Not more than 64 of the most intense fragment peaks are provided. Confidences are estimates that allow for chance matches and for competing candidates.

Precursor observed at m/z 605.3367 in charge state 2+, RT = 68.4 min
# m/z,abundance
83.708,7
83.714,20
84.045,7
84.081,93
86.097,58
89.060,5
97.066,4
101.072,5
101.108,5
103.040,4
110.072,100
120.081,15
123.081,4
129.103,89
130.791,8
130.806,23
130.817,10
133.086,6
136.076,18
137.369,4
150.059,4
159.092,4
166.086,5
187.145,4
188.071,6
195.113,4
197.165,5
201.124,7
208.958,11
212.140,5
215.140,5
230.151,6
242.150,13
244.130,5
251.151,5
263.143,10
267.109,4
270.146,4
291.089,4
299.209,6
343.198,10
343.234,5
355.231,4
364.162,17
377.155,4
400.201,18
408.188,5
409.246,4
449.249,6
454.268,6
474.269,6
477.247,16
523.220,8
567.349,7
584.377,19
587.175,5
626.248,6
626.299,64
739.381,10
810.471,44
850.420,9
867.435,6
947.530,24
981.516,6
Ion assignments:
110.072 immonium H
84.081 immonium K-NH3
626.299 y(5)+
86.097 immonium L/I
810.471 b(7)+
947.530 b(8)+
584.377 b(5)+
400.201 y(3)+
364.162 int(PEH)
477.247 int(IPEH)
242.150 int(IQ)
263.143 y(2)+
739.381 y(6)+
343.198 int(TIQ)
850.420 y(7)-NH3+
567.349 b(5)-NH3+
84.045 immonium E-H2O
230.151 b(2)+
867.435 y(7)+
474.269 b(8)++
454.268 b(4)-NH3+
212.140 b(2)-H2O+
101.072 immonium Q
101.108 a(1)+
215.140 int(TI)
251.151 int(HL)
343.234 b(3)+
187.145 int(TI-CO)
355.231 int(IQI)
150.059 y(1)+
267.109 int(EH)
Assignment: KTIQIPEHLM (0.99)
Formula: C54H92N14O15S
Mass error: +0.1 ppm
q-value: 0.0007
Organism: Homo sapiens
Precursor neutral mass: 1208.659 Da
Order not shown by the fragments: K1-T2, P6-E7

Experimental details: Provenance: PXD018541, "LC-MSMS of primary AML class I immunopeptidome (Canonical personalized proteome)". Material from Homo sapiens was analysed. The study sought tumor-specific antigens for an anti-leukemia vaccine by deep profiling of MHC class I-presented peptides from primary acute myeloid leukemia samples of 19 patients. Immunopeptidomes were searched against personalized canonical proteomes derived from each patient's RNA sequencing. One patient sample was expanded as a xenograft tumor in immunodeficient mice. Sample details: material: leukemic blasts; clinical group: acute myeloid leukemia; extract: MHC class I peptides. Enzyme: none (no digestion step). Recorded on Q Exactive HF.